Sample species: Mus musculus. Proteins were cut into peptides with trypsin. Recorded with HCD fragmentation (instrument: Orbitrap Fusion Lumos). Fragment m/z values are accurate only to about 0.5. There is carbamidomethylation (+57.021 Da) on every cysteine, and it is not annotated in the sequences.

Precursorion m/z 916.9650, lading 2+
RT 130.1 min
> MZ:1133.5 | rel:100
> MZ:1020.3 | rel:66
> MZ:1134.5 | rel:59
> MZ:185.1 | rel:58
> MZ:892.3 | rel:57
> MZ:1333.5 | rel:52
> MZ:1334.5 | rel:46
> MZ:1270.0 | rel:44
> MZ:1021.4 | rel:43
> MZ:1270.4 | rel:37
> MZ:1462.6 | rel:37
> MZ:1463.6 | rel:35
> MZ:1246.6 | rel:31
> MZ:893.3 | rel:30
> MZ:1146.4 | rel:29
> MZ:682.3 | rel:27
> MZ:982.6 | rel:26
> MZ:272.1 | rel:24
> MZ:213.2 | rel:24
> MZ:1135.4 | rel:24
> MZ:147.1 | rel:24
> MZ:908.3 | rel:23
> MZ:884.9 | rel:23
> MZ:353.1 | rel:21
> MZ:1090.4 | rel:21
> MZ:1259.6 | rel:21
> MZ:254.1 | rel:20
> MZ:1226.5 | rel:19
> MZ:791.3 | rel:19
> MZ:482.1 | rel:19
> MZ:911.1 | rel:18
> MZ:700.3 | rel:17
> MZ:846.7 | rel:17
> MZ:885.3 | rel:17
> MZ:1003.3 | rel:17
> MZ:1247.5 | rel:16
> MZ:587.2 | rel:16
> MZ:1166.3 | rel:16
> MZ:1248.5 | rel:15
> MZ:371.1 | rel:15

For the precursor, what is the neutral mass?
1831.915 Da, from (m/z − 1.00728) × 2.

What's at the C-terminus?
Arginine, symbol R.

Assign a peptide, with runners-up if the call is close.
{"GLTVESILQTDDDTLGR": "very strong, 99%"}

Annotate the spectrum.
y10 at 1133.5, y9 at 1020.3, y10 isotope at 1134.5, y8 at 892.3, y12 at 1333.5, y12 isotope at 1334.5, y9 isotope at 1021.4, y13 at 1462.6, y13 isotope at 1463.6, y11 at 1246.6, y8 isotope at 893.3, b7-H2O at 682.3, b3 at 272.1, b4-H2O at 353.1, b3-H2O at 254.1, y7 at 791.3, b5-H2O at 482.1, b7 at 700.3, y9-NH3 at 1003.3, y11 isotope at 1247.5, b6 at 587.2, b4 at 371.1